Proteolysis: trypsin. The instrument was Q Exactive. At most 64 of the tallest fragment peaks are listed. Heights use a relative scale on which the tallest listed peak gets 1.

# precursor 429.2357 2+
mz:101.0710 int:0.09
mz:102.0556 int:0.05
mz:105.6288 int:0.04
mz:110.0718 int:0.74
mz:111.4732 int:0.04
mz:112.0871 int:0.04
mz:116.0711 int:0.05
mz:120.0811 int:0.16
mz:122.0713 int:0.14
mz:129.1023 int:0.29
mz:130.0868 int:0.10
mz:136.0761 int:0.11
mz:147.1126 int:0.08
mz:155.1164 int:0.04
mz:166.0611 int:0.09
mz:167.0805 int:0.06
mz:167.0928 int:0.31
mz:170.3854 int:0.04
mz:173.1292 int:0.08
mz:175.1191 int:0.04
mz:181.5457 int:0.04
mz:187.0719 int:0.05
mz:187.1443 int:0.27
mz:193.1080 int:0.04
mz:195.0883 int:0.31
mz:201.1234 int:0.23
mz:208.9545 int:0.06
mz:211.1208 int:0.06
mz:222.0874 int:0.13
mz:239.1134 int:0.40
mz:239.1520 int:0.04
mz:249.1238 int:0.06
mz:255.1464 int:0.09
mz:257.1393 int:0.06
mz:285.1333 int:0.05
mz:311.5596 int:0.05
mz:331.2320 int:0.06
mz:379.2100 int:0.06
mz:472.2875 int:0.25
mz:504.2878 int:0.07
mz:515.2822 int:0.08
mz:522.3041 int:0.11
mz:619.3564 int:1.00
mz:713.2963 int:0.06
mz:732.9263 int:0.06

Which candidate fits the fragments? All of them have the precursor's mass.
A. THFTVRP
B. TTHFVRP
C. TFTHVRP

Chosen: A (THFTVRP). How many b and y ions match? 4 for A, 1 for B and 2 for C.

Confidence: highly likely, 85%
Peak assignments: 110.0718 = imm H, 112.0871 = imm R-NH3, 116.0711 = y1, 120.0811 = imm F, 173.1292 = internal TV-CO, 201.1234 = internal TV, 211.1208 = a2, 239.1134 = b2, 249.1238 = internal FT, 255.1464 = y2-NH3, 257.1393 = internal HF-CO, 285.1333 = internal HF, 472.2875 = y4, 619.3564 = y5